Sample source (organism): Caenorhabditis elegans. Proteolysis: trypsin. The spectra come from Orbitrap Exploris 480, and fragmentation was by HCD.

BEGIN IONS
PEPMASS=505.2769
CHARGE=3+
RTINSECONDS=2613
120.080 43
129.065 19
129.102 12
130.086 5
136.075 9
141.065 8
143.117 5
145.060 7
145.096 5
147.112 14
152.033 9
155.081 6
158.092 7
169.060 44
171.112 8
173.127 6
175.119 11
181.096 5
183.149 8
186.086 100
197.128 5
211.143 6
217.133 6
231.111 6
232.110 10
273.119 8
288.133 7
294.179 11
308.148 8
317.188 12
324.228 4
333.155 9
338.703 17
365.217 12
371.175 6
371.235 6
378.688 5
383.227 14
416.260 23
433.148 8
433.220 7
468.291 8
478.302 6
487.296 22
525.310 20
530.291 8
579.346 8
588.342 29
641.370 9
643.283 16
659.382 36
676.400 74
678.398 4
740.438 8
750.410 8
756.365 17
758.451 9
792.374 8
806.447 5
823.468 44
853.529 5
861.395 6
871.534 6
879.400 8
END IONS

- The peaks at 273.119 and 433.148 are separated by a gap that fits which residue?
  Taking the difference yields 160.029, in agreement with cysteine (C) with carbamidomethylation, residue mass 160.031.

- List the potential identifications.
  SGQC(+57.02)PILVATAVAAR (confidence 0.99)

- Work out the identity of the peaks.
  175.12 y1 | 317.19 y3 | 416.26 y4 | 487.30 y5 | 588.34 y6 | 659.38 y7 | 758.45 y8 | 871.53 y9 | 145.06 b2 | 273.12 b3 | 433.15 b4 | 643.28 b6 | 756.37 b7 | 158.09 y1-NH3 | 641.37 y7-H2O | 740.44 y8-H2O | 853.53 y9-H2O | 324.23 internal PIL | 371.18 internal C(+57.02)PI

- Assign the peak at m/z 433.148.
  m/z 433.148, ion b4, the first 4 residues (SGQC), charge 1+.

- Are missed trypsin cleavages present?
  None were missed.

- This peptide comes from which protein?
  RNA helicase (vbh-1, Q65XX1), residues 446 to 460.